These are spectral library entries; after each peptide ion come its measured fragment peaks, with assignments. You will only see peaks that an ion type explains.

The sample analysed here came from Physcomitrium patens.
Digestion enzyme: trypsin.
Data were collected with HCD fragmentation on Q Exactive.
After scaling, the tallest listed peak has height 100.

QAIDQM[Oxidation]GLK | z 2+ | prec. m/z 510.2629
101.071|32 = a1
129.102|85 = y1-18
130.086|61 = y1-17
147.112|86 = y1
172.108|31 = a2
182.092|37 = b2-18
183.076|23 = b2-17
200.103|30 = b2
317.218|35 = y3
410.200|19 = b4-18
501.258|74 = precursor-18^2
592.311|18 = y5
643.340|48 = y6-64
707.337|100 = y6
756.428|38 = y7-64
820.421|46 = y7
Certainty: 99%

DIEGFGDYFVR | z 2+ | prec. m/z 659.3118
120.081|35 = immonium F
175.119|17 = y1
201.123|100 = a2
229.118|20 = b2
584.325|14 = y4
756.361|26 = y6
960.469|30 = y8
1089.503|15 = y9
Certainty: 99%

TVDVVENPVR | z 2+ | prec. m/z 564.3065
173.128|100 = a2
175.120|3 = y1
187.107|7 = int(VD-28)
201.123|24 = b2
215.103|9 = int(VD)
316.150|26 = b3
354.213|4 = y3-17
485.282|9 = y4
614.325|21 = y5
713.391|23 = y6
812.457|15 = y7
927.492|65 = y8
Certainty: 99%